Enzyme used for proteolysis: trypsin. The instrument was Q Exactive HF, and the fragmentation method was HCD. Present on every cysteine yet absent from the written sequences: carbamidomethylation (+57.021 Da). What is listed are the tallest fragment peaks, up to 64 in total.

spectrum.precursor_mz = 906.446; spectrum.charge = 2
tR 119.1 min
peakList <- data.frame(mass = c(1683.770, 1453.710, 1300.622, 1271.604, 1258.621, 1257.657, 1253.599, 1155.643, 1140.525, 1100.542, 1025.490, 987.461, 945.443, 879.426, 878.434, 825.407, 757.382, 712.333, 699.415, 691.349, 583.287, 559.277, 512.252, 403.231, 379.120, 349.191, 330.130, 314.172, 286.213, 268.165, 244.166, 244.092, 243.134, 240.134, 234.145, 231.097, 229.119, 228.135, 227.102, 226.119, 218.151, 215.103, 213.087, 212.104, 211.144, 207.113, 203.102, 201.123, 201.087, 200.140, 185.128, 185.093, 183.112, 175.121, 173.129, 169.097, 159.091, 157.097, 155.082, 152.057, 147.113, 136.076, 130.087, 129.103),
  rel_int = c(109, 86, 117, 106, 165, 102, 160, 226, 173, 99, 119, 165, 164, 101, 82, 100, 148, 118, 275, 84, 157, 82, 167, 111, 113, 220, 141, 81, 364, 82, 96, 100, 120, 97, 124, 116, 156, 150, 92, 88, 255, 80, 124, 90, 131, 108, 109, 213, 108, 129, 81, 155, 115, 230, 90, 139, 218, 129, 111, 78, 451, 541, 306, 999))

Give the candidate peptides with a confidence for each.
KTEAELDAELEAYMAK
Confidence in the match: 99%

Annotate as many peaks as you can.
129.103 is y1-H2O; 130.087 is y1-NH3; 136.076 is imm. Y; 147.113 is y1; 200.140 is y2-H2O; 201.123 is y2-NH3; 218.151 is y2; 314.172 is internal AEL; 330.130 is internal EAE; 349.191 is y3; 512.252 is y4; 559.277 is b5; 583.287 is y5; 712.333 is y6; 825.407 is y7; 987.461 is b9; 1025.490 is y9; 1100.542 is b10; 1140.525 is y10; 1253.599 is y11; 1300.622 is b12; 1453.710 is y13; 1683.770 is y15

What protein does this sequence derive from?
Chromatin target of PRMT1 protein C-terminal domain-containing protein (aly-3, Q21559, Caenorhabditis elegans), residues 222 to 237.

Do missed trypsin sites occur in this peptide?
Cleavage was missed after K1, for a total of 1.